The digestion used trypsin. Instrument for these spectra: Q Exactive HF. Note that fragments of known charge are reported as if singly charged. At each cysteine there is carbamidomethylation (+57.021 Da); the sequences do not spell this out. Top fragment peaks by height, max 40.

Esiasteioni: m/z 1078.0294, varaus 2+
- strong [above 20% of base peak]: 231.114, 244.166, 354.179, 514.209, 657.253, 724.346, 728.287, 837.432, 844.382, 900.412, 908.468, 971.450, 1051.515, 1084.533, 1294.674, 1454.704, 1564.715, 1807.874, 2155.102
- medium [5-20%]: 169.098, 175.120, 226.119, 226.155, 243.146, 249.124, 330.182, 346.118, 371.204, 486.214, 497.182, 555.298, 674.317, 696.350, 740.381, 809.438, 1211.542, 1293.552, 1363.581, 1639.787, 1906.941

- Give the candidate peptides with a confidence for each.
  FTVPAGQCPIIAPEWEDPK, 0.99

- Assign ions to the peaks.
  1294.674 -> y11 | 900.412 -> y7 | 244.166 -> y2 | 971.450 -> y8 | 1807.874 -> y16 | 657.253 -> internal PEWED | 354.179 -> internal PAGQ | 514.209 -> internal PAGQC | 1084.533 -> y9 | 231.114 -> b2-H2O | 1454.704 -> y12 | 674.317 -> y5 | 330.182 -> b3-H2O | 1639.787 -> y14 | 169.098 -> internal PA | 249.124 -> b2 | 226.119 -> internal PAG | 555.298 -> b6-H2O | 1906.941 -> y17 | 226.155 -> y2-H2O | 346.118 -> internal GQC

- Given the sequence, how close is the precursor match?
  theoretical_mz=1078.0301; error=-0.6 ppm.

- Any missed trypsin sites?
  Zero missed sites.